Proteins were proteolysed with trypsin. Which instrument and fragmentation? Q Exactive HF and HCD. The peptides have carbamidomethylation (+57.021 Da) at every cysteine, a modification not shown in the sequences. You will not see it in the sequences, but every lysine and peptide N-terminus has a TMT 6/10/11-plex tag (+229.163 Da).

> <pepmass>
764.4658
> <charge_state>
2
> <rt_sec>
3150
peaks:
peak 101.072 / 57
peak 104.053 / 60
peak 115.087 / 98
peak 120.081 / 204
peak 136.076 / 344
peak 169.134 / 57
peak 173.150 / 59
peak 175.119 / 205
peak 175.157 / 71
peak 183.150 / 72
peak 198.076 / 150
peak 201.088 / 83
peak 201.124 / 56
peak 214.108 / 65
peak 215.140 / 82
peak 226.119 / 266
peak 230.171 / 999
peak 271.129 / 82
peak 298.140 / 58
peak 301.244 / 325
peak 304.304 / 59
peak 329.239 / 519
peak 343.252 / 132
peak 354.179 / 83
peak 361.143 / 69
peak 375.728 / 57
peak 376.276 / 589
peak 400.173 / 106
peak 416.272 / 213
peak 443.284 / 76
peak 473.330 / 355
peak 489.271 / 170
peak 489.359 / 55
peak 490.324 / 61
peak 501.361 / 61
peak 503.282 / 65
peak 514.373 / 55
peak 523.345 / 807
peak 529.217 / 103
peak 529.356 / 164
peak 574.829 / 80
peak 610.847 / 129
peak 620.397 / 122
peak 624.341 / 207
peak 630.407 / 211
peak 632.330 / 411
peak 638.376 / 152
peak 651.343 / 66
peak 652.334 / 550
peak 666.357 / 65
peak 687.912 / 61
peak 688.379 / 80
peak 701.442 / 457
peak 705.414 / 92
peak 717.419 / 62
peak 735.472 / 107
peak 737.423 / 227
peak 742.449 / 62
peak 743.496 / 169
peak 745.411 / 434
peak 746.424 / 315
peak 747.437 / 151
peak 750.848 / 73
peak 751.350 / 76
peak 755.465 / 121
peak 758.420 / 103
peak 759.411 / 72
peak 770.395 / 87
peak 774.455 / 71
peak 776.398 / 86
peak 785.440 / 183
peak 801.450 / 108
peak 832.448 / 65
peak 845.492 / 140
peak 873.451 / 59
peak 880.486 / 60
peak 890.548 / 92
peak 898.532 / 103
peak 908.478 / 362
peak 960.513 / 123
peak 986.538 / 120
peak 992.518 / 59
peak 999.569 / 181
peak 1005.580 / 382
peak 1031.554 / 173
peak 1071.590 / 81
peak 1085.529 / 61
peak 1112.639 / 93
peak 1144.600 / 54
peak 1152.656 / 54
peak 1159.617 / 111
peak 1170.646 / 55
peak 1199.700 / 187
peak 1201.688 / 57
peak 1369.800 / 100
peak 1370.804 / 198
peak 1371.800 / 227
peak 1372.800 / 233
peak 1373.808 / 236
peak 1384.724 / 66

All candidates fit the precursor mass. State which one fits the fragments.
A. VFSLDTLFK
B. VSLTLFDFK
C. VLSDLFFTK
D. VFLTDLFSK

The peptide is VSLTLFDFK (B).

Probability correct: 0.99
Matched peaks: y1 (376.28) | y2 (523.35) | y3 (638.38) | y4 (785.44) | y5 (898.53) | y6 (999.57) | y7 (1112.64) | y8 (1199.70) | b1 (329.24) | b2 (416.27) | b3 (529.36) | b4 (630.41) | b5 (743.50) | b6 (890.55) | b7 (1005.58) | b8 (1152.66) | a1 (301.24) | a3 (501.36) | parent-H2O²⁺ (755.47) | imm. F (120.08) | tag ion (230.17)